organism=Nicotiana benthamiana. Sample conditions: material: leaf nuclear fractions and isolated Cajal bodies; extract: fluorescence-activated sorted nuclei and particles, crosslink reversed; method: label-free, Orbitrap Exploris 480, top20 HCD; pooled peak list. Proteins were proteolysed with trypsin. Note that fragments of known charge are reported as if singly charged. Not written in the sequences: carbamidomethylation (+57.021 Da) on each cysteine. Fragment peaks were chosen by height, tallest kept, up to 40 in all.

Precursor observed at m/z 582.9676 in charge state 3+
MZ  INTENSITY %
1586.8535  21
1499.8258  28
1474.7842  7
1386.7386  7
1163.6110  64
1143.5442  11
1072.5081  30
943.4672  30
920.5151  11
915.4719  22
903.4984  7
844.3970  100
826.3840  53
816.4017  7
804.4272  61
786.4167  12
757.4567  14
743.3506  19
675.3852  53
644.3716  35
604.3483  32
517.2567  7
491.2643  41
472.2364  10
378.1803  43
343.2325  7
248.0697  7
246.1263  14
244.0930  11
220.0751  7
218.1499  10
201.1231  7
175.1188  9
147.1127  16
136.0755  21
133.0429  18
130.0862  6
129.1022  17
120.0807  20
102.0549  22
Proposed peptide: CSLRPETVEALICAK
Match probability: 0.99
Mods: only the fixed ones
Calculated monoisotopic mass: 1745.8804 Da
Precursor mass error: +0.3 ppm
Matched intensity: 77%
Backbone bonds with an ion: 13 of 14
Observed mass: 1745.881 Da
Residues the ladder does not order: P5-E6
Fragment assignments: {"y1": 147.1127, "y2": 218.1499, "y3": 378.1803, "y4": 491.2643, "y5": 604.3483, "y6": 675.3852, "y7": 804.4272, "y8": 903.4984, "y12": 1386.7386, "y13": 1499.8258, "y14": 1586.8535, "b2": 248.0697, "b4": 517.2567, "b6": 743.3506, "b7": 844.3970, "b8": 943.4672, "b8^2": 472.2364, "b9": 1072.5081, "b10": 1143.5442, "y1-H2O": 129.1022, "y1-NH3": 130.0862, "y2-NH3": 201.1231, "y7-H2O": 786.4167, "b7-H2O": 826.3840, "a1": 133.0429, "a2": 220.0751, "a7": 816.4017, "a8": 915.4719, "imm. E": 102.0549}